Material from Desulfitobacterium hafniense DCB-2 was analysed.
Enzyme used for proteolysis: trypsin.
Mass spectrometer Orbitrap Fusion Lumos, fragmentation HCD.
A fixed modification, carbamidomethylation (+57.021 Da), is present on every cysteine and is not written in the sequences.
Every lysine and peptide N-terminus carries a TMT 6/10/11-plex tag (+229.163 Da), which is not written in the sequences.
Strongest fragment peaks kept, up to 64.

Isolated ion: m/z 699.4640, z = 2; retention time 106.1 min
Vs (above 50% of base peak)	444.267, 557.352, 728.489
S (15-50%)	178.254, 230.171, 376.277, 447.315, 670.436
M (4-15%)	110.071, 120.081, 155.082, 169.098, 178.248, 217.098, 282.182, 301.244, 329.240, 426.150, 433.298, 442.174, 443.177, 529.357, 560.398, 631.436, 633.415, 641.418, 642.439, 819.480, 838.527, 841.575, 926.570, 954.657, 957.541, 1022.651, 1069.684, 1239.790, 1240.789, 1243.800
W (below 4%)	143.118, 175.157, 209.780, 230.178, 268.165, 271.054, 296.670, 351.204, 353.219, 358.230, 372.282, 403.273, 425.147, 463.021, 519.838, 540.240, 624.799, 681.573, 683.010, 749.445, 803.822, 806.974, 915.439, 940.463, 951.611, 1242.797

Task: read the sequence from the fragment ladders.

With a charge of 2+, the precursor at m/z 699.4640 amounts to 1396.913 Da as a neutral molecule.

y ions, from the C-terminus, starting at water plus a proton (19.018):
y1 376.277: +357.259 = K(+229.16)
y2 447.315: +71.038 = A
y3 560.398: +113.083 = L/I
y4 631.436: +71.038 = A
y5 728.489: +97.053 = P
y6 841.575: +113.086 = L/I
y7 954.657: +113.082 = L/I
y8 1069.684: +115.027 = D
Step from the final y ion to the whole peptide (MH+): 328.24 = V with the terminal +229.16

b series from the N-terminal end, starting value H+ (1.007):
b1 329.240: +328.233 = V with the terminal +229.16
b2 444.267: +115.027 = D
b3 557.352: +113.085 = L/I
b4 670.436: +113.084 = L/I
b6 838.527: +168.091 = a gap consistent with A + P
b7 951.611: +113.084 = L/I
b8 1022.651: +71.040 = A
What is left from the last b ion to MH+ less water: 357.26 = K(+229.16)

Peptide: VDIIPALAK | calculated mass: 1396.906 Da. The mass differences alone cannot distinguish L from I.

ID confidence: 99%
Explained peaks:
int. PA: 169.10
cleaved tag: 230.17
int. IPA: 282.18
a1+: 301.24
b1+: 329.24
int. PALA: 353.22
y1+: 376.28
b2+: 444.27
y2+: 447.32
a3+: 529.36
b3+: 557.35
y3+: 560.40
y4+: 631.44
a4+: 642.44
b4+: 670.44
y5+: 728.49
b6+: 838.53
y6+: 841.58
b7+: 951.61
y7+: 954.66
b8+: 1022.65
y8+: 1069.68